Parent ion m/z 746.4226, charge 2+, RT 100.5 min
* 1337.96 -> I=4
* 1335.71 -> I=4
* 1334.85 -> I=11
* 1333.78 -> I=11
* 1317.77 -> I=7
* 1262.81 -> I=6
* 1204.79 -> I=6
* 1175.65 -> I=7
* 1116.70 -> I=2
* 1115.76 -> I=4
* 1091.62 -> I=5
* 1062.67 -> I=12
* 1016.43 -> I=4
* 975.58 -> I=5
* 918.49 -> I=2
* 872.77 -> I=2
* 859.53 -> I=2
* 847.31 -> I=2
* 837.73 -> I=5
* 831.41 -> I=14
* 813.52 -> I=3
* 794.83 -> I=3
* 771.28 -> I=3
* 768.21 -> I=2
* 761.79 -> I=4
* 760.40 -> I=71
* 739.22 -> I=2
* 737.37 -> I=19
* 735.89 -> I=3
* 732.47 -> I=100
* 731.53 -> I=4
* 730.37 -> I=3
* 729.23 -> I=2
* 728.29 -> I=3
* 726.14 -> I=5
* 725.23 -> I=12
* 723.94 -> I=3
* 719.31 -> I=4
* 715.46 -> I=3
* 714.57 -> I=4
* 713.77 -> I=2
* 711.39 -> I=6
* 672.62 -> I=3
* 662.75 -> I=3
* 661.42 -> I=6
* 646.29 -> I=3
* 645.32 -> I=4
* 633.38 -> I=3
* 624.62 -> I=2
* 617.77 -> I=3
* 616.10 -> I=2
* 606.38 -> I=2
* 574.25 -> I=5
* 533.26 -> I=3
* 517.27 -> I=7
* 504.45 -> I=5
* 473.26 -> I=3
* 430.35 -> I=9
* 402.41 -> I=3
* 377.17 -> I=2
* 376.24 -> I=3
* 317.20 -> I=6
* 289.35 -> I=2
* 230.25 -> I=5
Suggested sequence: [TMT6plex]-SLSGADAPYILR
Probability: 0.99
Molecular formula: C64[13C]4H111N16[15N]O20
Monoisotopic mass: 1490.8296 Da
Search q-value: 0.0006
From protein: Uncharacterized protein (PAPYR_3225, A0ABQ8UN28)
Protein's organism: Paratrimastix pyriformis
Neutral mass: 1490.831 Da
Peak identities: 661.42 is y5; 732.47 is y6 +A; 918.49 is y8 +AD; 975.58 is y9 +G; 1062.67 is y10 +S; 1175.65 is y11 +L; 317.20 is b1 +[TMT6plex]-S; 430.35 is b2 +L; 517.27 is b3 +S; 645.32 is b5 +GA; 760.40 is b6 +D; 831.41 is b7 +A; 1091.62 is b9 +PY; 1204.79 is b10 +I; 1317.77 is b11 +L; 813.52 is b7-18; 289.35 is a1; 402.41 is a2; 737.37 is precursor-18(2+)

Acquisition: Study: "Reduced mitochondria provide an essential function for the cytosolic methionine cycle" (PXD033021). The sample analysed here came from Paratrimastix pyriformis. Sample conditions: material: cells; tmt channels: differential centrifugation subcellular fractions (LOPIT). The proteins had been digested by trypsin. Which instrument and fragmentation? Orbitrap Fusion and CID. Low-resolution MS/MS; allow 0.5 m/z on fragment masses.